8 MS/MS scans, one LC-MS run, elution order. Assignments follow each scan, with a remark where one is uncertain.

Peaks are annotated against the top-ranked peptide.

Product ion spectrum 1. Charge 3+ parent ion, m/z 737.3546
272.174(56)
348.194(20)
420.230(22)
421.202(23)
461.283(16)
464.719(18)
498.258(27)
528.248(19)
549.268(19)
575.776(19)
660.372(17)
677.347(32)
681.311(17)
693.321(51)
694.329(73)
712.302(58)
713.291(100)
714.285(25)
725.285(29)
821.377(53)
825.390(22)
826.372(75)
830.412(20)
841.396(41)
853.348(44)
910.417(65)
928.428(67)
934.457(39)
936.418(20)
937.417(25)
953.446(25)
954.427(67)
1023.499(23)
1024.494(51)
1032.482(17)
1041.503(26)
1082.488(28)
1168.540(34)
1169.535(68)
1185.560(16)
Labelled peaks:
272.174: y2
348.194: int FSL
421.202: b7²⁺
464.719: b8²⁺
694.329: b6
713.291: y6
826.372: y7
841.396: b7
910.417: b8-H2O
928.428: b8
936.418: y8-H2O
954.427: y8
1023.499: b9-H2O
1024.494: b9-NH3
1041.503: b9
1082.488: y10
1168.540: b11-NH3
1169.535: y11
1185.560: b11
Ranked matches:
1. NLHQSNFSLSGAQIDDNN[-17.0265]PR (prob. 35%)
2. NLHQSNFSLSGAQIDDN[-17.0265]NPR (prob. 35%)

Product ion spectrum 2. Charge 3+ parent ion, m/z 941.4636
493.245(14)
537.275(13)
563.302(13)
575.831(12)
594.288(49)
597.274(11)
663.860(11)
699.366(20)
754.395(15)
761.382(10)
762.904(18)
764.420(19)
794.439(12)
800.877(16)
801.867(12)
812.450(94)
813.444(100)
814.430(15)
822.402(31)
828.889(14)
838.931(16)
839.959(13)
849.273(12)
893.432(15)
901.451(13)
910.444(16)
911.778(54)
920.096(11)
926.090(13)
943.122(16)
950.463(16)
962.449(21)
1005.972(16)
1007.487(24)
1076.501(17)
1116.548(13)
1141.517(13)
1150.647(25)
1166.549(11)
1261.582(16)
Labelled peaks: nothing assigned
Ranked matches: unidentified

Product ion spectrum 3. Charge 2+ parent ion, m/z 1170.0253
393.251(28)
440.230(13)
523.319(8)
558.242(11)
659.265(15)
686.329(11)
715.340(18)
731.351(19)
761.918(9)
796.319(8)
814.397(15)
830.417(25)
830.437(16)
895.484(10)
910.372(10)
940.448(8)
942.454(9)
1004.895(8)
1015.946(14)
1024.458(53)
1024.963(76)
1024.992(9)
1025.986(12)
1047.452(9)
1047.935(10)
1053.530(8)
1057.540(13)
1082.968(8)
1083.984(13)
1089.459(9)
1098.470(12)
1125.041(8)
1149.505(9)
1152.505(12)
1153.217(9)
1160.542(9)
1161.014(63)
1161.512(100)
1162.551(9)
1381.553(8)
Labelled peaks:
393.251: y3
440.230: int PWGV
558.242: b4-NH3
659.265: y5
731.351: b6
796.319: y6
830.417: b7
910.372: y7
1015.946: y17-NH3²⁺
1024.458: y17²⁺
1024.963: y17²⁺ 13C
1047.452: b17²⁺
1057.540: b9
1161.014: p-H2O²⁺
1161.512: p-NH3²⁺
1381.553: y11
Ranked matches:
1. QYPWGVVQVENENHC[+47.9847]DFVK (prob. 85%)

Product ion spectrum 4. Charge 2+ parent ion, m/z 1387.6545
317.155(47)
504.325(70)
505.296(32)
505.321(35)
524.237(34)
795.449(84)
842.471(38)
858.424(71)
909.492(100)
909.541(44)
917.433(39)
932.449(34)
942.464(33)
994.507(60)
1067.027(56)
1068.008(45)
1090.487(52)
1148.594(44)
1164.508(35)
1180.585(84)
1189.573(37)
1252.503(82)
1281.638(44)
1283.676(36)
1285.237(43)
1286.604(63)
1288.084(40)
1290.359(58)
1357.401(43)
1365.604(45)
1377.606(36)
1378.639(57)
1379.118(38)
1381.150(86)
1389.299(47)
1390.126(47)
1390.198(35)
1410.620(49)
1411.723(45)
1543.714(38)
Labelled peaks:
504.325: y4
795.449: y7
858.424: b8
909.492: y8
1252.503: b11
1281.638: y12
1286.604: y23²⁺
1365.604: b12
1378.639: p-H2O²⁺
1379.118: p-NH3²⁺
Ranked matches:
1. TTPTGWTLDQC[+47.9847]IQTGVDNPGHPFIK (prob. 35%)

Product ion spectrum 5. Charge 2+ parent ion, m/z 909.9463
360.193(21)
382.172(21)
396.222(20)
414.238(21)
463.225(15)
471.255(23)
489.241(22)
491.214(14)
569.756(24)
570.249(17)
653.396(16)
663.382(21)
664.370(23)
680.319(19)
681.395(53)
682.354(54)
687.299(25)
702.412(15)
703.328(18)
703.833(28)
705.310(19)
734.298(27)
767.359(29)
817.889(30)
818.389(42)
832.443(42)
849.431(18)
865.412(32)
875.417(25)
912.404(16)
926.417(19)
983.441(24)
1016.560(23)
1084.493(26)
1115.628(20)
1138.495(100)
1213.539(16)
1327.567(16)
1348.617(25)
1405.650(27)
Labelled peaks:
396.222: b4-H2O
414.238: b4
471.255: b5
569.756: y9²⁺
653.396: a7
663.382: b7-H2O
664.370: b7-NH3
680.319: y5
681.395: b7
703.328: y12²⁺
703.833: y12²⁺ 13C
767.359: y13²⁺
817.889: y14²⁺
818.389: y14²⁺ 13C
912.404: y7
1138.495: y9
1348.617: y11
1405.650: y12
Ranked matches:
1. IATQGPLPETMGDFWR (prob. 90%)

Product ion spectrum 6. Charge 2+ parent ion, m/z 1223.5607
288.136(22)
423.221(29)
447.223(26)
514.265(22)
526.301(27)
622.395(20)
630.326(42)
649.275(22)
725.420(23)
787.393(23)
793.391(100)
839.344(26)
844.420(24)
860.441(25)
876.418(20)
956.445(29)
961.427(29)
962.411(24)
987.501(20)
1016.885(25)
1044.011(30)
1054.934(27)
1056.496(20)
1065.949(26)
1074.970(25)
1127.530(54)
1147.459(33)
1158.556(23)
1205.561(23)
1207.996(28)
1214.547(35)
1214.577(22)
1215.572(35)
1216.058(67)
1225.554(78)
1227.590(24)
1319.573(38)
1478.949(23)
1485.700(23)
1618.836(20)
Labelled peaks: nothing assigned
Ranked matches: not identified

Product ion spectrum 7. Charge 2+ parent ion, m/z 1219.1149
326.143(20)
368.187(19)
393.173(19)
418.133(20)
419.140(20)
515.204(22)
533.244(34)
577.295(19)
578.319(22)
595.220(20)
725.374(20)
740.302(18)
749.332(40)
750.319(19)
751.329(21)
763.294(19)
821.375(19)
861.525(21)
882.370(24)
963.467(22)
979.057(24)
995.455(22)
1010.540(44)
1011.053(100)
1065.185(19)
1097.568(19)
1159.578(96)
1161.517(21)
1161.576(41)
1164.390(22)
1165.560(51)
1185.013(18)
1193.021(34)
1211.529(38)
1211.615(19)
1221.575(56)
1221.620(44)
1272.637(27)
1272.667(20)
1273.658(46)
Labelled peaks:
418.133: b4
533.244: y4
595.220: b6-NH3
740.302: b8
749.332: y6
882.370: b10
963.467: y8
995.455: b11
1010.540: y20²⁺
1159.578: y10
1165.560: b13
1272.667: y11
Ranked matches:
1. [+27.9949]-NSGMPPGAAAIAVLPVTLDTPM[+15.9949]NR (prob. 30%)

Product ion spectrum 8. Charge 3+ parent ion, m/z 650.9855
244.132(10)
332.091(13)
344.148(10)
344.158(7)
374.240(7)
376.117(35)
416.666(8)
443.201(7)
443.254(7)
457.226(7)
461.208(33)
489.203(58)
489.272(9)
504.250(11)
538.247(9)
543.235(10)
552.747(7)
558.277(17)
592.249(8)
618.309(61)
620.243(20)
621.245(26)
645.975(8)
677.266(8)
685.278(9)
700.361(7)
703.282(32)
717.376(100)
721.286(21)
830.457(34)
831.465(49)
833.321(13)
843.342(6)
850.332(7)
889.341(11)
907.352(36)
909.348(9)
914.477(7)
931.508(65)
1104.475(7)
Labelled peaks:
244.132: y2-NH3
344.148: int VED
374.240: y3
376.117: b3
457.226: int IVED
461.208: a4
489.203: b4
489.272: y4
592.249: a5
618.309: y5
620.243: b5
700.361: y6-NH3
703.282: b6-H2O
717.376: y6
721.286: b6
830.457: y7
850.332: b7
889.341: b8-H2O
907.352: b8
914.477: y8-NH3
931.508: y8
Ranked matches:
1. [+27.9949]-MTDIMTEGITIVEDINK (prob. 85%)

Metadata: Material from Homo sapiens was analysed. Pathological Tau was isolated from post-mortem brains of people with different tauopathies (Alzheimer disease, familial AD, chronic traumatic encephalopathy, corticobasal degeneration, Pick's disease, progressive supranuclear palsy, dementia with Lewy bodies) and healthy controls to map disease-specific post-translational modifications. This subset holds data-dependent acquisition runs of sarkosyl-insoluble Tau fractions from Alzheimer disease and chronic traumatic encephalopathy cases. The sample: material: cerebral cortex; clinical group: chronic traumatic encephalopathy; extract: sarkosyl-insoluble fraction. The digestion used trypsin. What were the spectra measured on? timsTOF Pro.